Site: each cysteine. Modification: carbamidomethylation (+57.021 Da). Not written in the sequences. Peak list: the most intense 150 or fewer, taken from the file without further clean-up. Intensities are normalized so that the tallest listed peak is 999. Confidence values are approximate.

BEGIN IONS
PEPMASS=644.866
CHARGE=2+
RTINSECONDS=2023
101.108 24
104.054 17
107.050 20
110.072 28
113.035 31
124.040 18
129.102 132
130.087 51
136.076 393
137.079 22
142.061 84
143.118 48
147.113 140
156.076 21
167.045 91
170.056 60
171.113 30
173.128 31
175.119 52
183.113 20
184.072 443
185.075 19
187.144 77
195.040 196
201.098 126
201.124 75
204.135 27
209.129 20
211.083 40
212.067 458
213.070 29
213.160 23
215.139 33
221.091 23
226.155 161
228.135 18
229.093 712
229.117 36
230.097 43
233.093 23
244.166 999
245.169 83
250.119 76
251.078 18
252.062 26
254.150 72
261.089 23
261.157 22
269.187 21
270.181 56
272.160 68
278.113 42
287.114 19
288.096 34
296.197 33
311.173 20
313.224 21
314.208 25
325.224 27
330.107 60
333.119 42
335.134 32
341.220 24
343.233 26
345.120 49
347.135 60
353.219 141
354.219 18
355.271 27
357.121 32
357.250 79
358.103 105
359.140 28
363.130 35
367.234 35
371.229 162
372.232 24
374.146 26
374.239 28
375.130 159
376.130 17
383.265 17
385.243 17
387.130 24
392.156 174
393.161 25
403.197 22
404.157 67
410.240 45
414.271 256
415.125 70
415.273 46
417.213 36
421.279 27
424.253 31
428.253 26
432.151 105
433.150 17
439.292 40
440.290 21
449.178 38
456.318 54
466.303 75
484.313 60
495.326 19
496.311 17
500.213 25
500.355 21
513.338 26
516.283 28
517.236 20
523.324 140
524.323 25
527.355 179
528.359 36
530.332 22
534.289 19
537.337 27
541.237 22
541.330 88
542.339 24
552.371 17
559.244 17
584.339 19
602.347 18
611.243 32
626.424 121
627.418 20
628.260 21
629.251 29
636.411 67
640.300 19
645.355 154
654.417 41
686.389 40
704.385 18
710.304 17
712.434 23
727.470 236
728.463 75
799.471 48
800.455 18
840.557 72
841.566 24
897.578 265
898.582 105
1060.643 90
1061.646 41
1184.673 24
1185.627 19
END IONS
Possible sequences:
1) NNYGLTVIGLPK	99%
Modifications: none
Chemical formula: C59H97N15O17
Cleavages seen: 10 of 11
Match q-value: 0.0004
Observed mass: 1287.717 Da
Fragment annotation: 101.108 = K immonium, 129.102 = y1-H2O, 130.087 = y1-NH3, 136.076 = Y immonium, 137.079 = Y immonium isotope, 143.118 = int GL-CO, 147.113 = y1, 171.113 = int GL, 173.128 = int TV-CO, 183.113 = int TV-H2O, 187.144 = int LT-CO, 201.098 = a2, 201.124 = int TV, 211.083 = b2-H2O, 212.067 = b2-NH3, 213.070 = b2-NH3 isotope, 213.160 = int VI, 215.139 = int LT, 221.091 = int YG, 226.155 = y2-H2O, 229.093 = b2, 230.097 = b2 isotope, 244.166 = y2, 245.169 = y2 isotope, 250.119 = int NY-CO, 254.150 = int GLT-H2O, 270.181 = int VIG, 272.160 = int GLT, 278.113 = int NY, 296.197 = int LTV-H2O, 314.208 = int LTV, 335.134 = int NYG, 357.250 = y3, 371.229 = int GLTV, 372.232 = int GLTV isotope, 374.146 = b3-H2O, 375.130 = b3-NH3, 376.130 = b3-NH3 isotope, 383.265 = int VIGL, 392.156 = b3, 393.161 = b3 isotope, 414.271 = y4, 415.273 = y4 isotope, 432.151 = b4-NH3, 433.150 = b4-NH3 isotope, 440.290 = y9-H2O^2, 449.178 = b4, 527.355 = y5, 528.359 = y5 isotope, 626.424 = y6, 727.470 = y7, 840.557 = y8, 841.566 = y8 isotope, 897.578 = y9, 898.582 = y9 isotope, 1060.643 = y10, 1061.646 = y10 isotope

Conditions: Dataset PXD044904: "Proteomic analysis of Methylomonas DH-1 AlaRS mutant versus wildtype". Taxon: Methylomonas sp. Experimental condition: strain: DH-1; material: cells; medium: nitrate mineral salts medium with 20% methane. The protease here was trypsin. The spectra come from Q Exactive Plus, and fragmentation was by HCD.